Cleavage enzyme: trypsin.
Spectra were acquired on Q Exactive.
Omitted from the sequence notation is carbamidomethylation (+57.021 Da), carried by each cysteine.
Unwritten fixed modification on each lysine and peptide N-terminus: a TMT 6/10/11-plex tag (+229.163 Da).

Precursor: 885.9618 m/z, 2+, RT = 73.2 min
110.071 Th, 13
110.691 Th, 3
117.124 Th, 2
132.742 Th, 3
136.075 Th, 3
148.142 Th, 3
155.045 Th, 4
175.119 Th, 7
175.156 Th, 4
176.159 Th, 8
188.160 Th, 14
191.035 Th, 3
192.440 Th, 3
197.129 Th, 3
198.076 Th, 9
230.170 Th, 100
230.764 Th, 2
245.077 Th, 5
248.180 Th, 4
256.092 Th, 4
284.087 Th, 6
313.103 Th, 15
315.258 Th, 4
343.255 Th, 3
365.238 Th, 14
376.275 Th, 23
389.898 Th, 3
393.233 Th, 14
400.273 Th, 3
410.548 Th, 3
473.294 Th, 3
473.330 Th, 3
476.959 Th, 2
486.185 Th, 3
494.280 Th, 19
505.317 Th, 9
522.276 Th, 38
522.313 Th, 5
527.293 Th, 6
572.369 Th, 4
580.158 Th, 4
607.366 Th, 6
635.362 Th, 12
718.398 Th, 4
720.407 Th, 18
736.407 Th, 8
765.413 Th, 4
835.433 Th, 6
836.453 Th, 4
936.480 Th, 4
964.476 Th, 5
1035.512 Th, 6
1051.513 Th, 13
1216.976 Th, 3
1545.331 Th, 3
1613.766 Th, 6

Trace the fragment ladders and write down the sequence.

The precursor has m/z 885.9618 and charge 2+, which gives a neutral mass of 1769.909 Da.

y series | from C-terminus | start H2O + H+ (19.018):
y1 376.275: +357.257 = K(+229.16)
y2 505.317: +129.042 = E
y4 720.407: +215.090 = a gap consistent with N + T, or Q + S
y5 835.433: +115.026 = D
y6 964.476: +129.043 = E
y7 1035.512: +71.036 = A
Mass difference, last y ion to MH+: 735.40 = a gap, left open

The b-ion series, read from the N-terminus, with a start of 1.007 (one proton):
b1 393.233: +392.226 = Y with the terminal +229.16
b2 522.276: +129.043 = E
b3 635.362: +113.086 = L/I
b4 736.407: +101.045 = T
b6 936.480: +200.073 = a gap consistent with A + E
b7 1051.513: +115.033 = D

These steps get as far as YELTAED[gap 215.090]EK, leaving the gaps open. Read L as L or I.

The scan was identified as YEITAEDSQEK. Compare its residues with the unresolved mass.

Gap 215.090 -> SQ (215.091)
Peptide mass: 1769.909 Da (calculated).

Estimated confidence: very strong
Peaks accounted for:
Imm-Y 136.08
whole tag 230.17
int ED 245.08
a1 365.24
y1 376.28
b1 393.23
a2 494.28
y2 505.32
b2 522.28
a3 607.37
b3 635.36
b4-H2O 718.40
y4 720.41
b4 736.41
y5 835.43
b6 936.48
y6 964.48
y7 1035.51
b7 1051.51